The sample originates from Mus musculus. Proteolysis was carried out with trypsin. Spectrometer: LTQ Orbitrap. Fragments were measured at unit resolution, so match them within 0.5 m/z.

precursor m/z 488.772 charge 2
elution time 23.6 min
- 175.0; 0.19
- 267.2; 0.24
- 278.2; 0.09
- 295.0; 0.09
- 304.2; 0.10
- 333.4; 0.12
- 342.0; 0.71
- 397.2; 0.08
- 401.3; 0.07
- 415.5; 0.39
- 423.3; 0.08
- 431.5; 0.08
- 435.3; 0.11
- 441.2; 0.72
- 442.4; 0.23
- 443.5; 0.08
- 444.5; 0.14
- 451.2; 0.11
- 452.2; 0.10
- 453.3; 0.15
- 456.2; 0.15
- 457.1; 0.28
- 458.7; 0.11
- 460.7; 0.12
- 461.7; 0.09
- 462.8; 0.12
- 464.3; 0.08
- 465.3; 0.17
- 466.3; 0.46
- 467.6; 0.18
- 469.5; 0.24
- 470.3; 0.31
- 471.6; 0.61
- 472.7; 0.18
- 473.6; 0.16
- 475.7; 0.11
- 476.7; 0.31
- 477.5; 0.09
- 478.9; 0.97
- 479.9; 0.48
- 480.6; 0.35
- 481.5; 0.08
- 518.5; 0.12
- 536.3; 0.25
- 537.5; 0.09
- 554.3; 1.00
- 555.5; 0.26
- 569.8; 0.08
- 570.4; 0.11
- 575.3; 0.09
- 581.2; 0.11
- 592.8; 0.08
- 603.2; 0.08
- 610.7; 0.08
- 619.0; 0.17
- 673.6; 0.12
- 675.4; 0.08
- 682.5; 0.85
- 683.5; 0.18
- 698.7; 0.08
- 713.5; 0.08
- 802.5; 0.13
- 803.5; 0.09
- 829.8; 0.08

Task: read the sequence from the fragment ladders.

The precursor, m/z 488.772 with charge state 2+, has neutral mass 975.529 Da.

y series read C-terminus first; origin at water plus a proton (19.018):
y1 175.0: +156.0 = R
y2 304.2: +129.2 = E
y3 441.2: +137.0 = H
y4 554.3: +113.1 = L/I
y5 682.5: +128.2 = K/Q
MH+ exceeds the last y ion by 294.0, corresponding to a gap that may be F + F, or F + M(+15.99), or M + Y, or M(+15.99) + M(+15.99) (this step gives no order)

b ladder as read from the N-terminus, with a proton (1.007) as the base:
b2 295.0: +294.0 = a gap that may be F + F, or F + M(+15.99), or M + Y, or M(+15.99) + M(+15.99) (this step gives no order)
b3 423.3: +128.3 = K/Q
b4 536.3: +113.0 = L/I
b6 802.5: +266.2 = a gap that may be E + H (this step gives no order)
Last b ion to whole peptide (MH+, less water): 156.0 = R

What the steps support is (294.0 Da)(K/Q)LHER; they leave the rest open. I and L are not distinguished.

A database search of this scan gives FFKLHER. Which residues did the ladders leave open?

- FF: calculated 294.137, observed 294.0
Total: 975.529 Da calculated, 975.529 Da from the precursor.

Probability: 99%
Peak assignments: 175.0 y1 | 295.0 b2 | 304.2 y2 | 342.0 y5^2+ | 415.5 y6^2+ | 423.3 b3 | 441.2 y3 | 480.6 prec-NH3^2+ | 536.3 b4 | 554.3 y4 | 555.5 y4 isotope | 682.5 y5 | 683.5 y5 isotope | 802.5 b6